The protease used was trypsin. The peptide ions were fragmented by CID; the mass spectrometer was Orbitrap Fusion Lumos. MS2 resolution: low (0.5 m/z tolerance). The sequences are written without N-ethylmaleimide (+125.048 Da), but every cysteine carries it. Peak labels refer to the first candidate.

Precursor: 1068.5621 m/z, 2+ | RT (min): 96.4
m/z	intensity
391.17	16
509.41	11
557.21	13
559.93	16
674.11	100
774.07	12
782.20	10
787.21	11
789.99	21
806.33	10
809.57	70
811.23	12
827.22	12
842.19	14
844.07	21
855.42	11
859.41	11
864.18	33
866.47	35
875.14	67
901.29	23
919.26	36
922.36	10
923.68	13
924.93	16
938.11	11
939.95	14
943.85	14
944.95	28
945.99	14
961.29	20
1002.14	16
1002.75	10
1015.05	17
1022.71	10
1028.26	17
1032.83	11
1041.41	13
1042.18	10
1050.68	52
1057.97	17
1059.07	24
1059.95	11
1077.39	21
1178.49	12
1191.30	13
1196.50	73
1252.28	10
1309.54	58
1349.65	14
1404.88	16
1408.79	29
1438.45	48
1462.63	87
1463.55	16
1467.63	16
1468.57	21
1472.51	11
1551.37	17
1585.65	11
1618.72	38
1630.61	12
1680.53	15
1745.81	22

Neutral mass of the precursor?
2135.110 Da, calculated as (m/z − 1.00728) × 2.

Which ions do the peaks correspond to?
y3	391.17
y6	674.11
y7	787.21
b8	827.22
y8	844.07
y17-H2O 2+	866.47
y17 2+	875.14
b9-H2O	922.36
y19 2+	961.29
y10	1002.14
y11-H2O	1041.41
b10	1077.39
y12-H2O	1178.49
b12	1191.30
y12	1196.50
y13	1309.54
b14	1349.65
y14	1408.79
b15	1462.63
b15 isotope	1463.55
y16	1618.72
b17	1630.61
b18	1745.81

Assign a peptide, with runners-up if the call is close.
LTGDMPLVLHGGTGIPADMIK
Confidence in the match: 99%
Not ruled out: nothing close

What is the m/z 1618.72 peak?
Assignment for m/z 1618.72: y16, i.e. the last 16 residues (PLVLHGGTGIPADMIK), charge 1+.

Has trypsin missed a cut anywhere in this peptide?
Zero.